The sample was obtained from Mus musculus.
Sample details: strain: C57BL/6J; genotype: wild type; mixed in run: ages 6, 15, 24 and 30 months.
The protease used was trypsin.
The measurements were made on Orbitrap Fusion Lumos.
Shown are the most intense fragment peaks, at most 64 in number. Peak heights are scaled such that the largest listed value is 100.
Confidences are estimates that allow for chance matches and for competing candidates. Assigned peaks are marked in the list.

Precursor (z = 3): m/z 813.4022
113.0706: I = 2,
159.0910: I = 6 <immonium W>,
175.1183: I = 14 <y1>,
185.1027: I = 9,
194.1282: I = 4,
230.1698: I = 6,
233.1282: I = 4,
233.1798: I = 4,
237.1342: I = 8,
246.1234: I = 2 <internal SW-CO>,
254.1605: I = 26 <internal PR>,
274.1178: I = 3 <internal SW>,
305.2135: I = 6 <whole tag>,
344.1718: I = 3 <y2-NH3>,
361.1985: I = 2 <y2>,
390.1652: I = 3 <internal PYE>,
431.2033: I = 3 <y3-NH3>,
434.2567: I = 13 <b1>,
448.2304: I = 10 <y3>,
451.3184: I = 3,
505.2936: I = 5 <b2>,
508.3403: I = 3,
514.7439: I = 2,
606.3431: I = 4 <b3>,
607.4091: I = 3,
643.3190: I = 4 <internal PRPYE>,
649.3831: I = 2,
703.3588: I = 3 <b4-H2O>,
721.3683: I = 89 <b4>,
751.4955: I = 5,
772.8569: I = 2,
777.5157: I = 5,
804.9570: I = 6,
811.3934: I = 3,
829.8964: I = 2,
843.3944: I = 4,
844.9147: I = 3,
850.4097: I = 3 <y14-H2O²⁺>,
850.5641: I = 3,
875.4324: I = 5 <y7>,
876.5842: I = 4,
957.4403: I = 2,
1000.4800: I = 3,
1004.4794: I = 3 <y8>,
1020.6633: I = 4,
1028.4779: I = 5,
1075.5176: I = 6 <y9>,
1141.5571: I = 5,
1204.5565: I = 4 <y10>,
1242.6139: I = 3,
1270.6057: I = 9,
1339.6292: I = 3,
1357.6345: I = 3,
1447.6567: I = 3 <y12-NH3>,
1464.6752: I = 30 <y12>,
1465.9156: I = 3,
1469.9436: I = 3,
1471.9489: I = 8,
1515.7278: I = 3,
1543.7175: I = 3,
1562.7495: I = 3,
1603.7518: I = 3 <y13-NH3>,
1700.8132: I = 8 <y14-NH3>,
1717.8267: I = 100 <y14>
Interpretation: [TMTpro]-EATDPRPYEAENAIESWR
Chance of being right: 0.99
Modified residues: a TMTpro tag on the N-terminus | Calculated mass: 2437.1835 Da | Mass error: +0.5 ppm | Matched intensity: 71% | Bonds covered: 12 of 17 | Stretches of unproven order: P5-R6, P7-Y8, N12-E15